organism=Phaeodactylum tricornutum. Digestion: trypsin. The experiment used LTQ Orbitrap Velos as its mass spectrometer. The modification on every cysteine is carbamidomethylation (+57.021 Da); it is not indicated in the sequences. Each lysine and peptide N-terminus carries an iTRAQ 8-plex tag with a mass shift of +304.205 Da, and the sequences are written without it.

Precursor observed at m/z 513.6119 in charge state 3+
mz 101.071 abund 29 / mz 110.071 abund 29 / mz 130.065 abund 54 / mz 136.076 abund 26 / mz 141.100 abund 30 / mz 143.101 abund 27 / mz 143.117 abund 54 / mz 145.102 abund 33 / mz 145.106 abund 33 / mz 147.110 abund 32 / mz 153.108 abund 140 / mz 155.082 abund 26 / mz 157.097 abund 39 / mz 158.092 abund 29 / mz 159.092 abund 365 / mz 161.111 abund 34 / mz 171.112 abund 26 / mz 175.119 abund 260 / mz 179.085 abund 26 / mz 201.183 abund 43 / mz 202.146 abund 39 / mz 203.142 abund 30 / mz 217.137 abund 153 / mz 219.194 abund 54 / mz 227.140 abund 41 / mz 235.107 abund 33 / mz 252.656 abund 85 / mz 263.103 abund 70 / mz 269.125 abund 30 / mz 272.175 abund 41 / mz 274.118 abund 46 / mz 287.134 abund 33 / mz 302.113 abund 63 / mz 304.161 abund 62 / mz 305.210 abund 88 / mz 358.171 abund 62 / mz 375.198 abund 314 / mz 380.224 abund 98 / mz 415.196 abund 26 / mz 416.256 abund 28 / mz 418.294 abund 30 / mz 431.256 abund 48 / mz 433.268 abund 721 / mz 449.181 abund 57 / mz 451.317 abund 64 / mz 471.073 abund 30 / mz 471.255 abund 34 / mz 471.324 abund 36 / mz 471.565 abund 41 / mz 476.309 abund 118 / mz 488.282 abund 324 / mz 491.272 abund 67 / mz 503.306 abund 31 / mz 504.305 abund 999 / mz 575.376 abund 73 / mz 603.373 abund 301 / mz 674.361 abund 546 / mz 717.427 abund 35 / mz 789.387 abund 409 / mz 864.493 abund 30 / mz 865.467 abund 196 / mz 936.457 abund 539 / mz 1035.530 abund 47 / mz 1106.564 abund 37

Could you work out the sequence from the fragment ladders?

The 3+ precursor at m/z 513.6119 corresponds to a neutral mass of 1537.814 Da.

y ladder (C-terminus first), start = water + proton (19.018):
y1 175.119: +156.101 = R
y2 304.161: +129.042 = E
y3 375.198: +71.037 = A
y4 488.282: +113.084 = L/I
y5 674.361: +186.079 = W
y6 789.387: +115.026 = D
y7 936.457: +147.070 = F
y8 1035.530: +99.073 = V
y9 1106.564: +71.034 = A
Remaining mass between the last y ion and MH+: 432.26 = Q with the terminal +304.21

b ions, from the N-terminus, starting at a proton (1.007):
b1 433.268: +432.261 = Q with the terminal +304.21
b2 504.305: +71.037 = A
b3 603.373: +99.068 = V
b5 865.467: +262.094 = perhaps D + F, or M + M (order unknown)

Calculated mass 1537.820 Da; matched peptide QAVFDWLAER. Telling L from I takes more than these masses.

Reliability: 0.99
Interpreted peaks:
101.071,imm(Q)
143.117,AV-CO internal
158.092,y(1)-NH3
159.092,imm(W)
171.112,AV internal
175.119,y(1)
235.107,FD-CO internal
263.103,FD internal
274.118,DW-CO internal
287.134,y(2)-NH3
302.113,DW internal
304.161,y(2)
305.210,whole tag
358.171,y(3)-NH3
375.198,y(3)
415.196,DWL internal
433.268,b(1)
449.181,FDW internal
471.255,y(4)-NH3
476.309,a(2)
488.282,y(4)
504.305,b(2)
575.376,a(3)
603.373,b(3)
674.361,y(5)
789.387,y(6)
865.467,b(5)
936.457,y(7)
1035.530,y(8)
1106.564,y(9)